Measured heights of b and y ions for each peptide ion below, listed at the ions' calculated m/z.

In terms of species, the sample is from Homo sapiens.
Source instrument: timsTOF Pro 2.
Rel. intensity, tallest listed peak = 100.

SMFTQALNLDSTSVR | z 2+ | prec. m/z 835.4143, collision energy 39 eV
274.187/38.2 (y2+)
361.219/58.8 (y3+)
366.148/36.4 (b3+)
462.267/54.5 (y4+)
467.196/45.5 (b4+)
549.299/52.1 (y5+)
595.254/36.4 (b5+)
664.326/47.9 (y6+)
666.292/60.6 (b6+)
777.410/53.3 (y7+)
779.376/52.7 (b7+)
891.453/78.8 (y8+)
893.419/12.7 (b8+)
1004.537/76.4 (y9+)
1006.503/25.5 (b9+)
1075.574/100.0 (y10+)
1203.633/18.8 (y11+)
1304.680/32.1 (y12+)
1309.609/13.3 (b12+)
1396.641/30.3 (b13+)
1451.749/11.5 (y13+)

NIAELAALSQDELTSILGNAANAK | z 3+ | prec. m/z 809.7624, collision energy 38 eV
299.171/35.8 (b3+)
403.230/35.2 (y4+)
428.214/22.0 (b4+)
474.267/66.7 (y5+)
479.769/42.8 (y10++)
530.293/39.0 (y11++)
541.298/68.6 (b5+)
588.310/32.1 (y6+)
612.335/50.9 (b6+)
645.331/100.0 (y7+)
683.372/42.8 (b7+)
758.416/59.1 (y8+)
796.456/18.9 (b8+)
871.500/8.2 (y9+)
958.532/80.5 (y10+)
1011.547/32.7 (b10+)
1059.579/42.8 (y11+)
1126.574/35.2 (b11+)
1416.733/17.6 (y14+)

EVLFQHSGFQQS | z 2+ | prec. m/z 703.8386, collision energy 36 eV
234.108/62.6 (y2+)
489.271/83.8 (b4+)
754.388/25.2 (b6+)
790.348/43.4 (y7+)
841.420/100.0 (b7+)
898.442/9.1 (b8+)
918.406/69.7 (y8+)
1045.510/20.2 (b9+)
1065.475/50.5 (y9+)
1173.569/42.4 (b10+)
1178.559/64.6 (y10+)